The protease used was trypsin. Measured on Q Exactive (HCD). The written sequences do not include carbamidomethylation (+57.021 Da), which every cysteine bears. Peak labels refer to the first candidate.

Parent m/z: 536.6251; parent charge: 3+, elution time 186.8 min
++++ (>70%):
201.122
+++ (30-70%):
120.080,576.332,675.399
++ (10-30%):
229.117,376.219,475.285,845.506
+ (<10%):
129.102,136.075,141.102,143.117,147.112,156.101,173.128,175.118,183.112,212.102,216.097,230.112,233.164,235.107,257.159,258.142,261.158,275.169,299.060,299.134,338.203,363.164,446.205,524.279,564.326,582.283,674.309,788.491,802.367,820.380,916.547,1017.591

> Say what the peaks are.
{"a2": 201.12, "y5": 576.33, "y6": 675.40, "F immonium": 120.08, "y3": 376.22, "y8": 845.51, "b2": 229.12, "y4": 475.29, "y9": 916.55, "y10": 1017.59, "b8": 820.38, "IF-CO internal": 233.16, "y2": 275.17, "y1-H2O": 129.10, "y2-NH3": 258.14, "QT internal": 230.11, "b8-H2O": 802.37, "SQ internal": 216.10, "y11-H2O^2": 564.33, "y1": 147.11, "y7": 788.49, "y2-H2O": 257.16, "y6^2": 338.20, "FS internal": 235.11, "IF internal": 261.16, "b6-H2O": 674.31, "QT-H2O internal": 212.10, "FSQ internal": 363.16}

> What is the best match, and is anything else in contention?
DIFSQTAGIVTVTQK (99%)

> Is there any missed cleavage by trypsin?
There are none.

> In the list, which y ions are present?
y1, y2, y3, y4, y5, y6, y7, y8, y9 and y10.

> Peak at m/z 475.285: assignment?
Peak m/z 475.285 -> y4: the last 4 residues (VTQK), charge 1+.

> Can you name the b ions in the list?
b2 and b8.